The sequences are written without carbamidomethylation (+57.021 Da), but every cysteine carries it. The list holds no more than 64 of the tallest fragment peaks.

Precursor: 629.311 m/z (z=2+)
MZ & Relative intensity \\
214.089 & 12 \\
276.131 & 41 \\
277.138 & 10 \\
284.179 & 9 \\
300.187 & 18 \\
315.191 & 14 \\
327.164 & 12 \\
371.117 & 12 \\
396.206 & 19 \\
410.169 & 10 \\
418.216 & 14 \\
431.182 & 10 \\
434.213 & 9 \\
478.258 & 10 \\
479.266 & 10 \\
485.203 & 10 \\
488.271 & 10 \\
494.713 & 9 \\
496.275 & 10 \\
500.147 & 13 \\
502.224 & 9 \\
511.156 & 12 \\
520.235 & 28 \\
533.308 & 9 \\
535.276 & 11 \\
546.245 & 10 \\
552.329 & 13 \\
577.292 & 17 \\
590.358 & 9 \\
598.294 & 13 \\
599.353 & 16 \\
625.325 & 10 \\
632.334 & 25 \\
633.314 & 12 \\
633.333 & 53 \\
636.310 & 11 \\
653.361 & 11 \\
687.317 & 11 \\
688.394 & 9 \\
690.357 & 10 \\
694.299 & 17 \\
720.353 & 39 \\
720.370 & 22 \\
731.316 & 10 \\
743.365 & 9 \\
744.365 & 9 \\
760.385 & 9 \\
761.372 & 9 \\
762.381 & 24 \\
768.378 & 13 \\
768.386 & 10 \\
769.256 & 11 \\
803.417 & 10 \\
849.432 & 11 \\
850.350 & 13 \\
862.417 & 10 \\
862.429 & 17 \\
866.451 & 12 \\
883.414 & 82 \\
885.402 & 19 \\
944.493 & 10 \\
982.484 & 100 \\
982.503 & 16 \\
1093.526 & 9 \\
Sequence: FQVYSIGSDNK - confident
Modifications: none; Molecular formula: C56H84N14O19; Monoisotopic mass: 1256.6037 Da; Intensity explained: 32%; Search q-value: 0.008; From protein: CR-type domain-containing protein (NEF87_000991, A0ABY6HMQ9); Location: 339-349; Observed mass: 1256.607 Da; Order not fixed by the main ion series: F1-Q2, G7-K11
Fragment ions: 276.131 b2; 502.224 y5-H2O; 520.235 y5; 633.314 y6; 720.353 y7; 720.370 b6-H2O; 883.414 y8; 982.484 y9; 1093.526 y10-NH3

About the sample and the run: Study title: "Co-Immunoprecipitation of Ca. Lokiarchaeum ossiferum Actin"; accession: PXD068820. The sample is from Candidatus Lokiarchaeum ossiferum. Sample conditions: material: formaldehyde-crosslinked cell lysate; treatment: IgG beads (control); extract: immunoprecipitation, on-bead digest. The proteins were cleaved with trypsin. The peptides were measured on timsTOF HT.